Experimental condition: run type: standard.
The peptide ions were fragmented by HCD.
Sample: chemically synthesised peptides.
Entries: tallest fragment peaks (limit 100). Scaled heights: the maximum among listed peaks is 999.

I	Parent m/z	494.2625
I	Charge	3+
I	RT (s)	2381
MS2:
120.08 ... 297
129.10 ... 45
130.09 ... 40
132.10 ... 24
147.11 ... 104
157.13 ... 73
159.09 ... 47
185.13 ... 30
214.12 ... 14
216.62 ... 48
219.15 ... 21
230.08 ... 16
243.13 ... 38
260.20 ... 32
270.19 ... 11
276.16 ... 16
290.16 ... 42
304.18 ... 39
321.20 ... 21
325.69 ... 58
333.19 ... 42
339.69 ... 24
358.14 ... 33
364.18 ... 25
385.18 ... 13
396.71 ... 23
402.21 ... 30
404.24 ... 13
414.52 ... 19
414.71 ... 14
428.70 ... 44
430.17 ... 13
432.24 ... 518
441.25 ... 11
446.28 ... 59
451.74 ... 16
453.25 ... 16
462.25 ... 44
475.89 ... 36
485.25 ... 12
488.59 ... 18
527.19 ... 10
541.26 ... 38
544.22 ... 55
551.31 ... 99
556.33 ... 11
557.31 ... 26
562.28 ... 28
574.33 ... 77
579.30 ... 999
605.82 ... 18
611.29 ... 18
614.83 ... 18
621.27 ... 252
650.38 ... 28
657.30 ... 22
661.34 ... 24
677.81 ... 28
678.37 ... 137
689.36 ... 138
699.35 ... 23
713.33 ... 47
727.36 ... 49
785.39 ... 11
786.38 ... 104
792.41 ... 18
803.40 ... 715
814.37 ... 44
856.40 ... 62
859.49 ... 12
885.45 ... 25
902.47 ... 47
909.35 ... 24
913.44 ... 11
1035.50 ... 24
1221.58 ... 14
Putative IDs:
  RFQFVNDQWIK (prob. 99%)
Peaks accounted for:
y1 +K 147.11
y2 +I 260.20
y3 +W 446.28
y4 +Q 574.33
y5 +D 689.36
y6 +N 803.40
y6++ 402.21
y7 +V 902.47
y7++ 451.74
b2 +RF 304.18
b3 +Q 432.24
b3++ 216.62
b4 +F 579.30
b4++ 290.16
b5 +V 678.37
b5++ 339.69
b6 +N 792.41
b8 +DQ 1035.50
b9 +W 1221.58
b9++ 611.29
y1-H2O 129.10
y1-NH3 130.09
y4-H2O 556.33
y4-NH3 557.31
y6-H2O 785.39
y6-NH3 786.38
y7-NH3 885.45
b4-NH3 562.28
a3 404.24
a4 551.31
a5 650.38
parent-NH3+++ 488.59
internal VN 214.12
internal ND 230.08
internal NDQ 358.14
internal DQW 430.17
internal NDQW 544.22
imm F 120.08
imm W 159.09